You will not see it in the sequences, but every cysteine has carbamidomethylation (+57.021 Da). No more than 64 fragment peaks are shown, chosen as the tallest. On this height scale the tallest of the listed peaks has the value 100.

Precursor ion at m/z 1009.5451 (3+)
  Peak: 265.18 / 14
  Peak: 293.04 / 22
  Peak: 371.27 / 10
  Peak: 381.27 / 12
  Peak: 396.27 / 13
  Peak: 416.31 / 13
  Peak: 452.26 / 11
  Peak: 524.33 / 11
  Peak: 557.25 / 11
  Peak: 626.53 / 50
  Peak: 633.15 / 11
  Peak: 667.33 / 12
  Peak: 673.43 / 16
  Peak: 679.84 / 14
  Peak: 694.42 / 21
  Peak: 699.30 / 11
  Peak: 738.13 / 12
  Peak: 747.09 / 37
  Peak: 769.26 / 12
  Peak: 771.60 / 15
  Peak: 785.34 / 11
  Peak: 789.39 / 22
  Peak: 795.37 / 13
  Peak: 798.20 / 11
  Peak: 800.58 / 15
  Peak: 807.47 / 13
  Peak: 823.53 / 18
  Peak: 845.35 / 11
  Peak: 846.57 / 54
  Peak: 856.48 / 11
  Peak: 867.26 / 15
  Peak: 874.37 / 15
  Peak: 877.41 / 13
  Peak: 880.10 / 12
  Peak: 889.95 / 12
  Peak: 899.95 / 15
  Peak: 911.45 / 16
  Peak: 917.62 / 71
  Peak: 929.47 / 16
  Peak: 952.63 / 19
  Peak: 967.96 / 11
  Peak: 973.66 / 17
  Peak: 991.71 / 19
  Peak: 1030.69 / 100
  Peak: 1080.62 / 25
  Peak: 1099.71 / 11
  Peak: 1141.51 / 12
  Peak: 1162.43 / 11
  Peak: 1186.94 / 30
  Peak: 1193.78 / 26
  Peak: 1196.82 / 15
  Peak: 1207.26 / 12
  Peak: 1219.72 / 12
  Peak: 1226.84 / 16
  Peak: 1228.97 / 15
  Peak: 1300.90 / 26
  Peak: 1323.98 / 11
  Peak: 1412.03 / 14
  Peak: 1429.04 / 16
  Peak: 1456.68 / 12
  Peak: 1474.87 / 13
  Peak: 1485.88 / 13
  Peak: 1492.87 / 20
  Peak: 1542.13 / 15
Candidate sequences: {"EYIPAVQQGIEEQLQNGVLAGYPILGVK": "99%"}
Modifications: none
Formula: C138H220N34O42
Calculated monoisotopic mass: 3025.6124 Da
Precursor error: +0.3 ppm
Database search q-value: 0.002
Order not shown by the fragments: E1-Y2, I3-V6, G9-I10, E12-Q13, G17-V18, P23-I24, L25-K28
Peak identities:
  Peak: 265.18 / 14 = a2 or y5(2+)
  Peak: 293.04 / 22 = b2
  Peak: 371.27 / 10 = ?
  Peak: 381.27 / 12 = ?
  Peak: 396.27 / 13 = ?
  Peak: 416.31 / 13 = y4
  Peak: 452.26 / 11 = ?
  Peak: 524.33 / 11 = ?
  Peak: 557.25 / 11 = ?
  Peak: 626.53 / 50 = y6
  Peak: 633.15 / 11 = ?
  Peak: 667.33 / 12 = ?
  Peak: 673.43 / 16 = b6
  Peak: 679.84 / 14 = ?
  Peak: 694.42 / 21 = ?
  Peak: 699.30 / 11 = ?
  Peak: 738.13 / 12 = ?
  Peak: 747.09 / 37 = ?
  Peak: 769.26 / 12 = ?
  Peak: 771.60 / 15 = y15(2+) or y7-H2O
  Peak: 785.34 / 11 = ?
  Peak: 789.39 / 22 = y7
  Peak: 795.37 / 13 = ?
  Peak: 798.20 / 11 = ?
  Peak: 800.58 / 15 = ?
  Peak: 807.47 / 13 = ?
  Peak: 823.53 / 18 = ?
  Peak: 845.35 / 11 = ?
  Peak: 846.57 / 54 = y8
  Peak: 856.48 / 11 = ?
  Peak: 867.26 / 15 = ?
  Peak: 874.37 / 15 = ?
  Peak: 877.41 / 13 = ?
  Peak: 880.10 / 12 = ?
  Peak: 889.95 / 12 = ?
  Peak: 899.95 / 15 = y17(2+)
  Peak: 911.45 / 16 = b8-H2O
  Peak: 917.62 / 71 = y9
  Peak: 929.47 / 16 = b8
  Peak: 952.63 / 19 = ?
  Peak: 967.96 / 11 = ?
  Peak: 973.66 / 17 = ?
  Peak: 991.71 / 19 = ?
  Peak: 1030.69 / 100 = y10
  Peak: 1080.62 / 25 = ?
  Peak: 1099.71 / 11 = b10
  Peak: 1141.51 / 12 = ?
  Peak: 1162.43 / 11 = ?
  Peak: 1186.94 / 30 = y12
  Peak: 1193.78 / 26 = ?
  Peak: 1196.82 / 15 = ?
  Peak: 1207.26 / 12 = ?
  Peak: 1219.72 / 12 = ?
  Peak: 1226.84 / 16 = ?
  Peak: 1228.97 / 15 = ?
  Peak: 1300.90 / 26 = y13
  Peak: 1323.98 / 11 = ?
  Peak: 1412.03 / 14 = ?
  Peak: 1429.04 / 16 = y14
  Peak: 1456.68 / 12 = ?
  Peak: 1474.87 / 13 = ?
  Peak: 1485.88 / 13 = b13
  Peak: 1492.87 / 20 = ?
  Peak: 1542.13 / 15 = y15

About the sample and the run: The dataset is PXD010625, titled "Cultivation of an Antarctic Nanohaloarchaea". The sample was digested using trypsin. For these measurements the instrument was Orbitrap Fusion Lumos. Low-resolution MS/MS; allow 0.5 m/z on fragment masses.